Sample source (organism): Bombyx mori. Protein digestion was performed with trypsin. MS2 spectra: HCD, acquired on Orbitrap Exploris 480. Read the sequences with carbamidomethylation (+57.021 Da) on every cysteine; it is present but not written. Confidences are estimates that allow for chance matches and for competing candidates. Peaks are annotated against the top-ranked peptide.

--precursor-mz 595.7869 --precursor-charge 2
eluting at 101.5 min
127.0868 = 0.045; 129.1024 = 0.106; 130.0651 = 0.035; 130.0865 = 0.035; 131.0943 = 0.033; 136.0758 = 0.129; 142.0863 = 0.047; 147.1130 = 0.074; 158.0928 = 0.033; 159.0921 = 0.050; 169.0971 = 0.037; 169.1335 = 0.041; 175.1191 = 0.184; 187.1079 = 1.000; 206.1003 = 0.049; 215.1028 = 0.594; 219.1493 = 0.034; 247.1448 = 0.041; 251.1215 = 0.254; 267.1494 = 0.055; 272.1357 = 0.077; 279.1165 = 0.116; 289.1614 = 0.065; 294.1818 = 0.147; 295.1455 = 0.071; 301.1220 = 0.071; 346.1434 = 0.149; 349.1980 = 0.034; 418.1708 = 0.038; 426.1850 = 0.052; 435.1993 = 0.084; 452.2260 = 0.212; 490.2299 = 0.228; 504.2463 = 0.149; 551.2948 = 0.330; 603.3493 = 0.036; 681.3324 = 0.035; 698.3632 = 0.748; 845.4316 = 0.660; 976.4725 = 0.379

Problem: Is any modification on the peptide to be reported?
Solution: No, there is none to report.

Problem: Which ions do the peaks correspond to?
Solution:
| m/z | ion |
|---|---|
| 175.1191 | y1 +R |
| 289.1614 | y2 +N |
| 452.2260 | y3 +Y |
| 551.2948 | y4 +V |
| 698.3632 | y5 +F |
| 845.4316 | y6 +F |
| 976.4725 | y7 +M |
| 215.1028 | b2 +DV |
| 346.1434 | b3 +M |
| 158.0928 | y1-NH3 |
| 272.1357 | y2-NH3 |
| 435.1993 | y3-NH3 |
| 681.3324 | y5-NH3 |
| 187.1079 | a2 |
| 219.1493 | internal FV-CO |
| 247.1448 | internal FV |
| 251.1215 | internal MF-CO |
| 267.1494 | internal FF-CO |
| 279.1165 | internal MF |
| 295.1455 | internal FF |
| 426.1850 | internal MFF |
| 136.0758 | Imm-Y |

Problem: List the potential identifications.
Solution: DVMFFVYNR 0.99

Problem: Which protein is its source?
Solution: Low molecular mass lipoprotein PBMHP-6 (P09334), residues 207 to 215; the same sequence is also encoded elsewhere (other genes: 2).

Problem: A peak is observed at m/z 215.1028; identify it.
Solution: What appears at m/z 215.1028 is b2, namely the first 2 residues (DV), charge 1+.

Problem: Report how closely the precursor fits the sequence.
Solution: The error is +0.2 ppm, given a calculated m/z of 595.7868.